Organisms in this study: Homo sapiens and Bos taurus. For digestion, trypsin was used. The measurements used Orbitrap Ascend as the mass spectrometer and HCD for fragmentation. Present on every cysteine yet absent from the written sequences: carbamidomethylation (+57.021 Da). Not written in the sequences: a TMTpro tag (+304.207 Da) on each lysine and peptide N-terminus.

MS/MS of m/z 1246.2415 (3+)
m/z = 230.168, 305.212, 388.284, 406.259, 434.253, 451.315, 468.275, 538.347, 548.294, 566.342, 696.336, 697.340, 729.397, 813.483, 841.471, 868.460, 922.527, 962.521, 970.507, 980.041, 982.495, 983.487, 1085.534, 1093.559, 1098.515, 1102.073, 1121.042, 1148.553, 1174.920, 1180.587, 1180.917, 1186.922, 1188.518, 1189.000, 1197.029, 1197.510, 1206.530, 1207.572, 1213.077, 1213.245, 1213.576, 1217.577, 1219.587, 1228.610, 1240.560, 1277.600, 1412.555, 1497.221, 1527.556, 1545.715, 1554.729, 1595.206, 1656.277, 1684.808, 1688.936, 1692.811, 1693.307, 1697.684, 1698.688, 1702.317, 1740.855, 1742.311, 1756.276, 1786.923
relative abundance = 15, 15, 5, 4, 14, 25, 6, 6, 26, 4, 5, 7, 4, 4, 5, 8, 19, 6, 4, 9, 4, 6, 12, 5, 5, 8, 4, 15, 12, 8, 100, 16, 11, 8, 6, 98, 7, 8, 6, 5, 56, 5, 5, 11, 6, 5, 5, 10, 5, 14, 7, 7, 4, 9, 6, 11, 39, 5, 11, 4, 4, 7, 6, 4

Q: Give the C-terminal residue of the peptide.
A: The residue is lysine (K).

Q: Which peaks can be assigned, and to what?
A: 451.32 [y1], 566.34 [y2], 729.40 [y3], 922.53 [y10^2], 980.04 [y11^2], 1102.07 [y13^2], 1595.21 [y21^2], 434.25 [b1], 548.29 [b2], 841.47 [b5], 970.51 [b6], 1085.53 [b7], 1093.56 [y13-NH3^2], 1277.60 [y16-H3PO4^2], 406.26 [a1], 1213.58 [p-H3PO4^3], 1240.56 [p-NH3^3], 305.21 [tag ion]

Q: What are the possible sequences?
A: ENPPVEDS(+79.97)S(+79.97)DEDDKRNQGNLYDK
Match probability: 99%

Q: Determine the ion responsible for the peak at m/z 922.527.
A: m/z 922.527 corresponds to y10^2, i.e. the last 10 residues (KRNQGNLYDK), charge 2+.

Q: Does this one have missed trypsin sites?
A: After K14 and R15; 2 in total.

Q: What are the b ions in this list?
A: b1, b2, b5, b6 and b7.

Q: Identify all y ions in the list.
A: y1, y2, y3, y10, y11, y13 and y21.